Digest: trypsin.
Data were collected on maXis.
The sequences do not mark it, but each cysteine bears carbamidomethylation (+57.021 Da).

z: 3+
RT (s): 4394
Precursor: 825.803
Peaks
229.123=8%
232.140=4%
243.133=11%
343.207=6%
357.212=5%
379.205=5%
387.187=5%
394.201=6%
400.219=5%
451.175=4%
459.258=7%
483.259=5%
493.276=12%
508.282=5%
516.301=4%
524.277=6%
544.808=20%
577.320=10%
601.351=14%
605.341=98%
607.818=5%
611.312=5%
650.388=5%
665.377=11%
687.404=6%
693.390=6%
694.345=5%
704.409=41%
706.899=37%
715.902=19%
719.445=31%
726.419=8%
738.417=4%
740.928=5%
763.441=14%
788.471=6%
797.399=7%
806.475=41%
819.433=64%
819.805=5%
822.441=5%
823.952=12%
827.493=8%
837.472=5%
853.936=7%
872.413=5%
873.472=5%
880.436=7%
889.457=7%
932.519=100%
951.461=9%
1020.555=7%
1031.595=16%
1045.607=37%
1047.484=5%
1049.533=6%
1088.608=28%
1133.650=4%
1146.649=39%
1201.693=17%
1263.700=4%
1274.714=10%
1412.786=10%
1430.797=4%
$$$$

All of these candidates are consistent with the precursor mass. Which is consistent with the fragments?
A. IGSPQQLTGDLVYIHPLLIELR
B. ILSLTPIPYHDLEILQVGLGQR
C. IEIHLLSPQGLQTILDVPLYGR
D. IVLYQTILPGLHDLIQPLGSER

Answer: C, IEIHLLSPQGLQTILDVPLYGR. Matches (b and y ions) = 2 for A, 0 for B, 22 for C and 0 for D.

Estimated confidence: high
Peak identities:
y2	232.140
b2	243.133
int GLQT	400.219
b4	493.276
y4	508.282
b9++	516.301
b10++	544.808
b11++	601.351
y5	605.341
b12++	665.377
y6	704.409
b13-H2O++	706.899
b13++	715.902
b6	719.445
b14-H2O++	763.441
b7-H2O	788.471
b7	806.475
y7	819.433
parent-H2O+++	819.805
y8	932.519
b9	1031.595
y9	1045.607
b10	1088.608
y10	1146.649
b11	1201.693
y11	1274.714
b13-H2O	1412.786
b13	1430.797